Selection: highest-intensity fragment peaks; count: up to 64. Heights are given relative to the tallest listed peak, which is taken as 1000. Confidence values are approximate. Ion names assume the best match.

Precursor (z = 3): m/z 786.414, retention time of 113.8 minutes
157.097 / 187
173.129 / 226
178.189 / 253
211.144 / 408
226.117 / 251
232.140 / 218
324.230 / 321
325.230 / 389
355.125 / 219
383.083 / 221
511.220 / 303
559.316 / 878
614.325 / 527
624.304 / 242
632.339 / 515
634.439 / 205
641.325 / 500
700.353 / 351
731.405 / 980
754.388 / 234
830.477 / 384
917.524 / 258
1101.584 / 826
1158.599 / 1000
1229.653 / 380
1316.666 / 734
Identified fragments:
internal-AGP: 226.117
b6-NH3+: 511.220
y5-H2O+: 614.325
b7-NH3+: 624.304
y5+: 632.339
b7+: 641.325
y6+: 731.405
y7+: 830.477
y10+: 1101.584
y11+: 1158.599
y12+: 1229.653
y13+: 1316.666
Best hit: QAAGAELLSTVSAGPSSVVSLQER (confidence 90%)
Calculated mass: 2356.2234 Da; Matched intensity: 60%; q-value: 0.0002; Protein's organism: Homo sapiens

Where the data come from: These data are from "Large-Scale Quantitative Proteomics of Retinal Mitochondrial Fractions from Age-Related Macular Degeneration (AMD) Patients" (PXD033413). Sample species: Homo sapiens. Sample details: material: retinal pigment epithelium, organelle-enriched fraction; clinical group: early AMD (Minnesota Grading System stage 2). Protease for the digest: trypsin. The mass spectrometer used for acquisition was Orbitrap Fusion Lumos.